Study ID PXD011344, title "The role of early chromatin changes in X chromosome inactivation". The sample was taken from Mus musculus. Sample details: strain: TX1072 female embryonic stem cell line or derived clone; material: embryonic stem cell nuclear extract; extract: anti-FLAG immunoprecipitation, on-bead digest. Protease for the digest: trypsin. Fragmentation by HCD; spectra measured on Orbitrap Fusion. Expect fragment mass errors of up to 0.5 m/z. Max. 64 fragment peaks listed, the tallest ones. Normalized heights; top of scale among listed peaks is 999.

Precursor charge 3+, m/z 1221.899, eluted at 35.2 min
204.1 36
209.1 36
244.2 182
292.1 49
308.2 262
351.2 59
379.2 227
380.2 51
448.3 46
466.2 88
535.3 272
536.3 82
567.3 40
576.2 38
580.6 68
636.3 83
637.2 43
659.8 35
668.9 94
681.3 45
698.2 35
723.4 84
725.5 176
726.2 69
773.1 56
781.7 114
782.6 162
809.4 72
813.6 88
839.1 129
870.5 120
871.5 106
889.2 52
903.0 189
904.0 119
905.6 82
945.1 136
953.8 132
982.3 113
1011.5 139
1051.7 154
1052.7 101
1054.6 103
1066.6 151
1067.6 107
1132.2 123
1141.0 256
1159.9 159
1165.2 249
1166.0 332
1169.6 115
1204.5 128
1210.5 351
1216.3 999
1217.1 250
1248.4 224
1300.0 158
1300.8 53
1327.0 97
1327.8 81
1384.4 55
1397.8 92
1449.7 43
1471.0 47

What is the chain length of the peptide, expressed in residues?
The peptide is 36 residues long.

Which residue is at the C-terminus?
It is lysine (K).

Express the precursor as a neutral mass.
The calculation (m/z − 1.00728) × 3 returns 3662.675 Da.

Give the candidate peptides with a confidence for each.
LGHASTNQSDTSHLLNQTGGSSGEDCPVFSTPGHPK [0.99]

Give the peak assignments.
244.2 y2 | 308.2 b3 | 351.2 a4 | 379.2 b4 | 380.2 b4 iso1 | 448.3 b5-H2O | 466.2 b5 | 535.3 y5 | 536.3 y5 iso1 | 567.3 b6 | 636.3 y6 | 637.2 y6 iso1 | 668.9 b13++ | 681.3 b7 | 723.4 y7 | 725.5 b14++ | 809.4 b8 | 839.1 b16++ | 870.5 y8 | 903.0 b17++ | 953.8 b18++ | 982.3 b19++ | 1011.5 b10 | 1051.7 y21++ | 1066.6 y10 | 1067.6 y10 iso1 | 1141.0 b34+++ | 1169.6 y11 | 1216.3 precursor-H2O+++ | 1248.4 b25++ | 1300.0 b26++ | 1327.0 y26++ | 1397.8 b28++ | 1449.7 b14 | 1471.0 b29++